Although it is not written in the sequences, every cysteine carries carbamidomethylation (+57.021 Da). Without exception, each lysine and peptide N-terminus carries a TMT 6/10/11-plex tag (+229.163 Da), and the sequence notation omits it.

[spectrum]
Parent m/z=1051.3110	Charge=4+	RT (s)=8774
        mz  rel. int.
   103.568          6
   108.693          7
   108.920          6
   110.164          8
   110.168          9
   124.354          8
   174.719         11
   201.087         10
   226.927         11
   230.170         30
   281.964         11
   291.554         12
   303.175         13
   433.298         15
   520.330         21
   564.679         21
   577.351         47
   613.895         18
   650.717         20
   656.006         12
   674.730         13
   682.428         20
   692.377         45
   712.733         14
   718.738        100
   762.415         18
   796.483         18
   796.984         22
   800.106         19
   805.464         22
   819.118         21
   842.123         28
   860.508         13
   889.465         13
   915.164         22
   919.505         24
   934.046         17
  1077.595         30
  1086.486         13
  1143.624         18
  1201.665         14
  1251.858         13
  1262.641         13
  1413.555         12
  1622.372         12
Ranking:
1. TIGTKPVAHIDQFTADMLGSAELAEEVNLN(deam)GSGK (0.90)
Formula: C175[13C]12H304N43[15N]3O60S; Backbone bonds with an ion: 15 of 33; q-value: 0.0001; Source protein: T-complex protein 1 subunit delta (CCT4, A0ABI7VRY6); Location: 428-461; Species: Felis catus; Order not fixed by the main ion series: T1-A8, I10-D11, T14-D16, S20-V27, G33-K34
Assigned peaks: AE internal (201.087) | intact tag (230.170) | y_2 (433.298) | y_3 (520.330) | y_4 (577.351) | b_8^2+ (613.895) | b_9^2+ (682.428) | y_5 (692.377) | b_16^3+ (718.738) | b_17^3+ (762.415) | b_11^2+ (796.483) | b_11^2+ iso1 (796.984) | b_18^3+ (800.106) | y_6 (805.464) | b_19^3+ (819.118) | b_12^2+ (860.508) | y_7 (919.505) | b_13^2+ (934.046) | b_16^2+ (1077.595)

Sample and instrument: Organism(s): Felis catus. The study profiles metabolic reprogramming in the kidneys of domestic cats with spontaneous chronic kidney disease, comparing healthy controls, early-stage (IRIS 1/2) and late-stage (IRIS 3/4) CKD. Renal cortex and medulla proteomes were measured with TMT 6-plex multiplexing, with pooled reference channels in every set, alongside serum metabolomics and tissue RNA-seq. Sample conditions: material: kidney medulla. Protein cleavage by trypsin. Mass spectrometer: Orbitrap Fusion Lumos.